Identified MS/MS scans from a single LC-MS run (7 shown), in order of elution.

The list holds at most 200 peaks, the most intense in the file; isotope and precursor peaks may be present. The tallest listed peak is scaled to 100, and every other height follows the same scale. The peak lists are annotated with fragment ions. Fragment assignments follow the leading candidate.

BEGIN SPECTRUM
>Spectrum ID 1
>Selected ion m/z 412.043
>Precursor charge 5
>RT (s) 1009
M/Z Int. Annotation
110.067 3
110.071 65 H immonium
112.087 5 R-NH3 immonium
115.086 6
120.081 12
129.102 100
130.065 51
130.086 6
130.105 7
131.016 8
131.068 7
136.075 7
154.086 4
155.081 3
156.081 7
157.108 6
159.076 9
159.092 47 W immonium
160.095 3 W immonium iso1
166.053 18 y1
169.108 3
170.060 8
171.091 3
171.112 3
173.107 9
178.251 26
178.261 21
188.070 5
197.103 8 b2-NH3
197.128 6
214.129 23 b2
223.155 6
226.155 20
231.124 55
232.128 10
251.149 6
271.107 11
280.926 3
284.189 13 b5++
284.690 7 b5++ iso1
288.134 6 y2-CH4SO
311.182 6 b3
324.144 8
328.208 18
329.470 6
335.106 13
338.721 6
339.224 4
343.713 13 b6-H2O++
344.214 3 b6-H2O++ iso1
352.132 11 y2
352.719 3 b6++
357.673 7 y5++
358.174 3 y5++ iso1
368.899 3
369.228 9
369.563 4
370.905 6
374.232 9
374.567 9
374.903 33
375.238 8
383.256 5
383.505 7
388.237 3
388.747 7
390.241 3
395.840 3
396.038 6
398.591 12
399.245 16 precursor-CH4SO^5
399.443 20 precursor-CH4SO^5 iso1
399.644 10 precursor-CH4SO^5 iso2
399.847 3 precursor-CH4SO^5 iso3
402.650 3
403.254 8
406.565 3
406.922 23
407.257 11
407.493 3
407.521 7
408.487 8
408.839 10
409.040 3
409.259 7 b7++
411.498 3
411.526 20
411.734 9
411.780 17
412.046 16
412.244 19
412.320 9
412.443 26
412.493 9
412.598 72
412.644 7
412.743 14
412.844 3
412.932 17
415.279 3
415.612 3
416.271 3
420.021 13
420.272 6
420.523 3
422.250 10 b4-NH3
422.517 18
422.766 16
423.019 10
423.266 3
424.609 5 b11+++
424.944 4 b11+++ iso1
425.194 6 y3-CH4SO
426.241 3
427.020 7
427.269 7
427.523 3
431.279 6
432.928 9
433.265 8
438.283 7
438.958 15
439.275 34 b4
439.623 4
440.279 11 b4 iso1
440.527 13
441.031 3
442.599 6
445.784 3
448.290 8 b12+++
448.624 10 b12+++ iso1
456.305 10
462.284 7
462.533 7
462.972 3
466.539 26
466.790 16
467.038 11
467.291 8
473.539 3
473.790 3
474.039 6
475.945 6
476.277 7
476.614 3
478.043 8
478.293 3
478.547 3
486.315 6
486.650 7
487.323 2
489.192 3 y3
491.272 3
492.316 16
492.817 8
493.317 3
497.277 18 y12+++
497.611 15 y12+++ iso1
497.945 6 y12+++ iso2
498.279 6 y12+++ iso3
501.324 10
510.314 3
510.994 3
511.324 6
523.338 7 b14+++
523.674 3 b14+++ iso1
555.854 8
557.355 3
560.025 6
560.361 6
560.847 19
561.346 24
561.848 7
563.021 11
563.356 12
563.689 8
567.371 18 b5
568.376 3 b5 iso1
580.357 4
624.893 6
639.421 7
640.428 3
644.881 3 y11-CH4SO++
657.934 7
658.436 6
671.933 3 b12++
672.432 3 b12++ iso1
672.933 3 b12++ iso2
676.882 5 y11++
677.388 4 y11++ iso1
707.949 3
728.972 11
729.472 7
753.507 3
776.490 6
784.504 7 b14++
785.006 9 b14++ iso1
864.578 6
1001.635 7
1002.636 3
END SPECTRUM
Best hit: RGPKKHLKRVAAPKHWM(+15.99)
Estimated probability: 99%
Theoretical neutral mass: 2055.1789 Da; Backbone bonds with an ion: 11 of 16

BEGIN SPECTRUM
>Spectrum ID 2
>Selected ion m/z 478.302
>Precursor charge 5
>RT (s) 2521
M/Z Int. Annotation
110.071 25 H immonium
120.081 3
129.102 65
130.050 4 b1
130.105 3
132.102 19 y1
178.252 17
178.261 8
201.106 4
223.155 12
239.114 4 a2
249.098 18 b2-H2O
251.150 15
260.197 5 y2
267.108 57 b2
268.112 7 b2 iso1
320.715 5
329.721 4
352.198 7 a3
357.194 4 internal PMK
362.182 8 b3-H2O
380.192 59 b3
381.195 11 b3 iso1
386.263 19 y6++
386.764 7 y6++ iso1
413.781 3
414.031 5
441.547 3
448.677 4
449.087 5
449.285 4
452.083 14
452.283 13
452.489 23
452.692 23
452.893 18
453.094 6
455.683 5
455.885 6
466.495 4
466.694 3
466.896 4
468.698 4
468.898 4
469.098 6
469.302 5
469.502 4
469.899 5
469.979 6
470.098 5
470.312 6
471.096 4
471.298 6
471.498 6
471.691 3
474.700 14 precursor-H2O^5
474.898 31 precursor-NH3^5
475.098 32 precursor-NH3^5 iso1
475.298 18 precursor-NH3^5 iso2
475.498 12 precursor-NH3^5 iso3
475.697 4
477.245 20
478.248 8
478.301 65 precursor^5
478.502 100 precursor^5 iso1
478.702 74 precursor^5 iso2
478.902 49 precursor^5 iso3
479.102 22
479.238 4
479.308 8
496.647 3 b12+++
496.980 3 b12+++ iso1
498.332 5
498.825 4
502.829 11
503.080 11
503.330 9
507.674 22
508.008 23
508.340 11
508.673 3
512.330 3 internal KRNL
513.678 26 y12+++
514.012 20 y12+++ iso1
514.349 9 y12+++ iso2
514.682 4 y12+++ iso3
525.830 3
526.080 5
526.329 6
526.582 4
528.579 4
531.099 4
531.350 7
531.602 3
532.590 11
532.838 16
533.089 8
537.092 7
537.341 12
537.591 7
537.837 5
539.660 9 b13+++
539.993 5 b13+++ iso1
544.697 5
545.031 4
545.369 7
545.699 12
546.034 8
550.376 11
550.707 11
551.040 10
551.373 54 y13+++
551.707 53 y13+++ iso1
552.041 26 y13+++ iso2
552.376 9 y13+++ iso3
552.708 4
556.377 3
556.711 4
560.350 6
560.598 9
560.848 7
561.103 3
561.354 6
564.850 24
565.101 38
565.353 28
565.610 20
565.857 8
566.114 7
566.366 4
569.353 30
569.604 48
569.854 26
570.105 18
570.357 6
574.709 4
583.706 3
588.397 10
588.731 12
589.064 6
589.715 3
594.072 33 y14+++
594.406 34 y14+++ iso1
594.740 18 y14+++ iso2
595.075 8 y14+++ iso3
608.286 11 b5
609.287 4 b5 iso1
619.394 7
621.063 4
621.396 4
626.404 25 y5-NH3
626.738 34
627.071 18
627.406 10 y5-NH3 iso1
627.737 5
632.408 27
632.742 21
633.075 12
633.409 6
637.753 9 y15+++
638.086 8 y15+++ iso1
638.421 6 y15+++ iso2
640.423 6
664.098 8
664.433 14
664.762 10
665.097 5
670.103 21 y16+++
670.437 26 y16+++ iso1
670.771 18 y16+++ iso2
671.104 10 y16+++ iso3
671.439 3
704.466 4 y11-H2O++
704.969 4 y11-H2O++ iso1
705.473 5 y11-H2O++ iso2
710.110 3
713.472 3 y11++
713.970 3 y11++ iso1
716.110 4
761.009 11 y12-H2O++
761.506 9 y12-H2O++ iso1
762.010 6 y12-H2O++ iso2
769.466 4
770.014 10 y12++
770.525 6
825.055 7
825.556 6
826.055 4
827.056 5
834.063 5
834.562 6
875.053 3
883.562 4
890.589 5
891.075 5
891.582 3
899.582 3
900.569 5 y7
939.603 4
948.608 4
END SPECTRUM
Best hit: (+42.01)-SHLPMKLLRKKIEKRNLKL
Estimated probability: 99%
Theoretical neutral mass: 2386.4723 Da; Backbone bonds with an ion: 12 of 18

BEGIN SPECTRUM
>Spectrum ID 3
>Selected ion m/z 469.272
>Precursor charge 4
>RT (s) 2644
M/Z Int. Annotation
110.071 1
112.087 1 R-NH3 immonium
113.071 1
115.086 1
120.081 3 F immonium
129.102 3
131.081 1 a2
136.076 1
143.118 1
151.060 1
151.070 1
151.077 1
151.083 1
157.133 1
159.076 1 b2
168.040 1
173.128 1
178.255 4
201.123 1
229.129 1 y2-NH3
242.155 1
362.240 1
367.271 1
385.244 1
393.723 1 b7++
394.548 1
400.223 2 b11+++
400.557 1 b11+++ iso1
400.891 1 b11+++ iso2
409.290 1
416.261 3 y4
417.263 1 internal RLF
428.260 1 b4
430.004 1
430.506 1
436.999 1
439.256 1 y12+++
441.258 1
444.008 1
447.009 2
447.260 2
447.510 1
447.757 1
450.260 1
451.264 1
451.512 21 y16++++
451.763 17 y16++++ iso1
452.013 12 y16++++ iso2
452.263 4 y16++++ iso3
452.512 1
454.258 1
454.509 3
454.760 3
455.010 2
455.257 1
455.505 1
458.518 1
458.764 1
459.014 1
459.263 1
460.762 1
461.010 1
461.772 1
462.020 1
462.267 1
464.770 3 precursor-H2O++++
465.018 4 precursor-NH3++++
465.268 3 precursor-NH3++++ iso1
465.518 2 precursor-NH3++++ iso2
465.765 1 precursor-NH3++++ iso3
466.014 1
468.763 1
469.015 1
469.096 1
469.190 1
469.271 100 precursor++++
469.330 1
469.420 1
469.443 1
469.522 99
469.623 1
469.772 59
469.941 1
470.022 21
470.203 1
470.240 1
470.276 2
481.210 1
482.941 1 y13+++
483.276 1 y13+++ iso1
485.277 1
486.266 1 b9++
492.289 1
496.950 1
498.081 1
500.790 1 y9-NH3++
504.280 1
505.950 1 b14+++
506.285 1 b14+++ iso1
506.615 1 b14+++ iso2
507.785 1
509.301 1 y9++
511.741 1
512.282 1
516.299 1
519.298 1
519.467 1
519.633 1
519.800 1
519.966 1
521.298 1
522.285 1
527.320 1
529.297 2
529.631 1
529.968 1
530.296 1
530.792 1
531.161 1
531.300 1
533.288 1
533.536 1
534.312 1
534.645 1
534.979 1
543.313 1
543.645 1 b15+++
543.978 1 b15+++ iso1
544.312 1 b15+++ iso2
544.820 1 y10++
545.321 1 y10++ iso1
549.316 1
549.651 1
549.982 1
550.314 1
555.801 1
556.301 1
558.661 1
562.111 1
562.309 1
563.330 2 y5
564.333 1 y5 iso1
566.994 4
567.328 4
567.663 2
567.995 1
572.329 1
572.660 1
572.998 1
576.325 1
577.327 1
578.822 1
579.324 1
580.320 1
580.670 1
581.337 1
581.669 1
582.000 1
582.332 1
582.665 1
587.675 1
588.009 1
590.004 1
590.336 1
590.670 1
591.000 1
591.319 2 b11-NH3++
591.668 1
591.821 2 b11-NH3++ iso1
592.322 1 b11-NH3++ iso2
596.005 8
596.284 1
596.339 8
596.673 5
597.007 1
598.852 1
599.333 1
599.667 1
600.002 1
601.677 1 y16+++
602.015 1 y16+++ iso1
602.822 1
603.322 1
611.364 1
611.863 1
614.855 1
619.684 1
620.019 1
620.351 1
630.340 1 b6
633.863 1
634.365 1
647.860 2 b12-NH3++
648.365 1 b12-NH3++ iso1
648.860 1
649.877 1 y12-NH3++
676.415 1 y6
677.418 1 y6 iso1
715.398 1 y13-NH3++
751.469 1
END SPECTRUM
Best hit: ASLRMARANARLFGIRA
Estimated probability: 99%
Theoretical neutral mass: 1873.0581 Da; Backbone bonds with an ion: 13 of 16

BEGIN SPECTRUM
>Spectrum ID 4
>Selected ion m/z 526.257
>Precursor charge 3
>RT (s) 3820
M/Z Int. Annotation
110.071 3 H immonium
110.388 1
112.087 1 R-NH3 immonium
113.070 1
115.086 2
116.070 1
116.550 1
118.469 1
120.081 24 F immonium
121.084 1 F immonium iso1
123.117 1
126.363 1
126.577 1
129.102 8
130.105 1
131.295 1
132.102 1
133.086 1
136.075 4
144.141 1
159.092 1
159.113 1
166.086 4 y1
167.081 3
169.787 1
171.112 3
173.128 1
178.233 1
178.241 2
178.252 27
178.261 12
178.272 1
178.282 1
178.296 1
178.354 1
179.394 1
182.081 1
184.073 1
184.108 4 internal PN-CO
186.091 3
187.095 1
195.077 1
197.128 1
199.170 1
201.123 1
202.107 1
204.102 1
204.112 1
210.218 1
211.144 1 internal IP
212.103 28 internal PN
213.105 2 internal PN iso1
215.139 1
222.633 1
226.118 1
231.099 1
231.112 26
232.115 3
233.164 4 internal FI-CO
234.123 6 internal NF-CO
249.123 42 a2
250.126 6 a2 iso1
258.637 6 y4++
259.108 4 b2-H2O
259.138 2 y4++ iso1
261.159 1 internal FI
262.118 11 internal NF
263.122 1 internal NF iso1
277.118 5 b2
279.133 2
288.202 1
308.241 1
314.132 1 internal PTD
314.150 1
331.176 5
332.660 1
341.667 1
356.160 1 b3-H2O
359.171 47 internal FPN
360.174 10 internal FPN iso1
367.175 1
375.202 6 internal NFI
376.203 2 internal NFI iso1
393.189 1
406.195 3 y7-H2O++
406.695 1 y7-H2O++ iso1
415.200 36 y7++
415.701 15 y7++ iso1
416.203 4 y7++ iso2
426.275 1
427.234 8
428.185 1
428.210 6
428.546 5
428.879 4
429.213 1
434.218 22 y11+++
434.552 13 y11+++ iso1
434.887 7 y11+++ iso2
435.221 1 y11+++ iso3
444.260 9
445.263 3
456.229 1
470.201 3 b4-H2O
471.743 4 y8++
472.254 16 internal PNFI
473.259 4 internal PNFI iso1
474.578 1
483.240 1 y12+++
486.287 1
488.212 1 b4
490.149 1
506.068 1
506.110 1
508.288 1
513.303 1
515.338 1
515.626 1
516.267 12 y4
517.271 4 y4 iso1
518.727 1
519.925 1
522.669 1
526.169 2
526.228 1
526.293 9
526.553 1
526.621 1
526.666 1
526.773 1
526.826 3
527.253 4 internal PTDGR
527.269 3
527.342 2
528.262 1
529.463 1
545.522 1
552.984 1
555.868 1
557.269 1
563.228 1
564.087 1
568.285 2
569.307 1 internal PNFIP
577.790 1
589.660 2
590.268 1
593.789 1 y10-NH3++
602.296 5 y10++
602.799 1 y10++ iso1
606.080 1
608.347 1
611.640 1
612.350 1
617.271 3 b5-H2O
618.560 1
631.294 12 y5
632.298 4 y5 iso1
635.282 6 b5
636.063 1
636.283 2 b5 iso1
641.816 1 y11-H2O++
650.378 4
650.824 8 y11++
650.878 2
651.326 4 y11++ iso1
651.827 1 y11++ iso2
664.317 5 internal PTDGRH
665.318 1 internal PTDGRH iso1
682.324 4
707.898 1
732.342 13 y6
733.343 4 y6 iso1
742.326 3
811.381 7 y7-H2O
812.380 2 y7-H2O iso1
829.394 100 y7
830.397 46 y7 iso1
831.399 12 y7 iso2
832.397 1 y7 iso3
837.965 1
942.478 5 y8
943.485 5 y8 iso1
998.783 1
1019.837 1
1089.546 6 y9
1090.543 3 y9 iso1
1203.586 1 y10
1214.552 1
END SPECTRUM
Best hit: EFPNFIPTDGRHF
Estimated probability: 99%
Theoretical neutral mass: 1575.7470 Da; Backbone bonds with an ion: 10 of 12

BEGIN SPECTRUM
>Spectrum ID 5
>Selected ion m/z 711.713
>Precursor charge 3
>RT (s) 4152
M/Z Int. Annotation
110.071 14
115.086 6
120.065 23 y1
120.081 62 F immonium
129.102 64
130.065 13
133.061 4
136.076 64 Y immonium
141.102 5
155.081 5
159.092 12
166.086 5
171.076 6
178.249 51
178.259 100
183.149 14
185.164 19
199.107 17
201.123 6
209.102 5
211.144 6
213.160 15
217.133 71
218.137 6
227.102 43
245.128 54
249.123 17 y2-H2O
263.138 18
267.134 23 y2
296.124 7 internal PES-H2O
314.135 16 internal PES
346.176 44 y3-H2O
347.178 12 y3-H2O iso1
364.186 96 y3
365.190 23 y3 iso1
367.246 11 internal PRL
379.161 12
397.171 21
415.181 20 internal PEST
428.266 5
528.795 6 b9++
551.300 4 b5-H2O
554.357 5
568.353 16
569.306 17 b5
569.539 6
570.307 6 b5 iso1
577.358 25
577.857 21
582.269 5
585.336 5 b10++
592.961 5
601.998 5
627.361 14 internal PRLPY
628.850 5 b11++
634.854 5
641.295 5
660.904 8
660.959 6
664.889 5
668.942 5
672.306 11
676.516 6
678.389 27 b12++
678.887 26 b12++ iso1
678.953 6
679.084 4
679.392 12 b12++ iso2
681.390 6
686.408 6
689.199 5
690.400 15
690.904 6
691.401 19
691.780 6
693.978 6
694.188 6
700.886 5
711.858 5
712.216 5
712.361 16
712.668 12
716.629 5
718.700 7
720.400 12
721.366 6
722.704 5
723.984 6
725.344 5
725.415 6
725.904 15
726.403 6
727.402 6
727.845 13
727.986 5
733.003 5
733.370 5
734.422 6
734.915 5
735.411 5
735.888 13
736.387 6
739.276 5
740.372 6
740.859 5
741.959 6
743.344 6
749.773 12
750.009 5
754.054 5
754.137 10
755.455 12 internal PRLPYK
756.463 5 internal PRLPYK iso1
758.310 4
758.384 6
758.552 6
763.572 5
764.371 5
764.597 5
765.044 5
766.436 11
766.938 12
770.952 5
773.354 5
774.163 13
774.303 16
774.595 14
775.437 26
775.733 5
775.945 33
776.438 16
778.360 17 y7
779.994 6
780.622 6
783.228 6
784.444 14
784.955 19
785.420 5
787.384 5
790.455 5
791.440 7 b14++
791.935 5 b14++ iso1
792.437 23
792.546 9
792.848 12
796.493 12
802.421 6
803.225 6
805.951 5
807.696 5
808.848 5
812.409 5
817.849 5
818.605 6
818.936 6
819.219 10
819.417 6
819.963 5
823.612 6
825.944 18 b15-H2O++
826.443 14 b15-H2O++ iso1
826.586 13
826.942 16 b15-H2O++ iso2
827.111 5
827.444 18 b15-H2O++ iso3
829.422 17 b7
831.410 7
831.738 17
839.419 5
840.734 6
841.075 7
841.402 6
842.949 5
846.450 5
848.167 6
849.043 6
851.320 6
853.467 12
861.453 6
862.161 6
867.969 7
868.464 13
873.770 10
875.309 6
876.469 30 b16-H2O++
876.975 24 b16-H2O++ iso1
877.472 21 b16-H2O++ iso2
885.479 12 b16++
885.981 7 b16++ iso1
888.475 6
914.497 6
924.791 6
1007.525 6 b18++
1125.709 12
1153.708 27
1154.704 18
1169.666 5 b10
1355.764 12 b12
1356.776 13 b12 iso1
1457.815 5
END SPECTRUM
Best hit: SDPRLPYKVLSVPESTPFT
Estimated probability: 90%
Theoretical neutral mass: 2132.1154 Da; Backbone bonds with an ion: 10 of 18

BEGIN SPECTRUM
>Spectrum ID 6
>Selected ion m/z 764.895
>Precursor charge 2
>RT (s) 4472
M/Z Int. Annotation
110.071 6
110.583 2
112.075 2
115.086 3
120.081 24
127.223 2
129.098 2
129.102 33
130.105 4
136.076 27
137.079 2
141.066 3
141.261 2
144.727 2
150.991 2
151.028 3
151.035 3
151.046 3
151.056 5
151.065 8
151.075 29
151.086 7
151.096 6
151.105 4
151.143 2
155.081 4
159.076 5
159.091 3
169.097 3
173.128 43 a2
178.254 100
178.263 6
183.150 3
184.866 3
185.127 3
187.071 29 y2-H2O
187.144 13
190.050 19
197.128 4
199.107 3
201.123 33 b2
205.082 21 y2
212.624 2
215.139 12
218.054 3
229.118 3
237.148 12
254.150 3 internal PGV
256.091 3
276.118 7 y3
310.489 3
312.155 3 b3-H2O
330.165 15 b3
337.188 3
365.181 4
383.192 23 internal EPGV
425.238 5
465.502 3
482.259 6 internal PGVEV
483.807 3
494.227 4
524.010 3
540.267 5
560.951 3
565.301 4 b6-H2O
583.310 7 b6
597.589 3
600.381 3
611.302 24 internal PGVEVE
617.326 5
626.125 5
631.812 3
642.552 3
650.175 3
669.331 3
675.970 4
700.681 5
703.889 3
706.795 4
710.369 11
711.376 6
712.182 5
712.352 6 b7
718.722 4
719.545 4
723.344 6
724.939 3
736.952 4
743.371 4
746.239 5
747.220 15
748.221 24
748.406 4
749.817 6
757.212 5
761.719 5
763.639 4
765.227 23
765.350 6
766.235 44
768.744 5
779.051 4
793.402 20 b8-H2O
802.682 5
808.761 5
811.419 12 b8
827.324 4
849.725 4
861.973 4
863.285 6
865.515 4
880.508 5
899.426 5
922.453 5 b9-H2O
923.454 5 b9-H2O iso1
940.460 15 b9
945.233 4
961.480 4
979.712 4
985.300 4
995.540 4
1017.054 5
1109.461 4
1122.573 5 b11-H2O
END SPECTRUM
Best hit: SIEPGVEVEVTIADA
Estimated probability: 99%
Theoretical neutral mass: 1527.7668 Da; Backbone bonds with an ion: 8 of 14

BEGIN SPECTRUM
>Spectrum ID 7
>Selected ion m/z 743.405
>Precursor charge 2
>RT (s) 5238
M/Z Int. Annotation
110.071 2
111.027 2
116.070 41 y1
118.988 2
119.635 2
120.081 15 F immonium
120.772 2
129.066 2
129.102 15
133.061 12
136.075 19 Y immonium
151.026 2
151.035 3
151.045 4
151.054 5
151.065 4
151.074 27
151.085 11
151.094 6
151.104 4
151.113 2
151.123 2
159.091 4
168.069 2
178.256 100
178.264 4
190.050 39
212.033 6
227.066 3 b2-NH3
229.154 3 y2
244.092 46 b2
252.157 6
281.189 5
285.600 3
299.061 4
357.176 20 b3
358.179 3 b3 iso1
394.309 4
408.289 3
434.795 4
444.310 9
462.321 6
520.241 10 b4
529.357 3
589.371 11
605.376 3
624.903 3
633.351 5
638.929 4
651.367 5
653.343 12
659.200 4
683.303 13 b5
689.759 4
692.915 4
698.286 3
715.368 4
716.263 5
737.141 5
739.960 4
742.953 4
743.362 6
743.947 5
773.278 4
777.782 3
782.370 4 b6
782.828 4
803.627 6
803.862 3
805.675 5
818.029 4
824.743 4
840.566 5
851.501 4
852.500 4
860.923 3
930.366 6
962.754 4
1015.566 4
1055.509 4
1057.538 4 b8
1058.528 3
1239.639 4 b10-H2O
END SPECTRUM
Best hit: DQLYYVKFLSLP
Estimated probability: 99%
Theoretical neutral mass: 1484.7915 Da; Backbone bonds with an ion: 8 of 11

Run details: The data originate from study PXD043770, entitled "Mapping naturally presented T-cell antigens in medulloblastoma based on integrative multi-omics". Source species: Homo sapiens. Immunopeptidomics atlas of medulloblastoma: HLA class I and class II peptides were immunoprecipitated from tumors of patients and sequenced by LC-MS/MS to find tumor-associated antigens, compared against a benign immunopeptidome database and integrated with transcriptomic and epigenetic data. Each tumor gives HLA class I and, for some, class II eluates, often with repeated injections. Which protease was used? None; the peptides were measured undigested. Mass spectrometer Orbitrap Fusion Lumos, fragmentation HCD.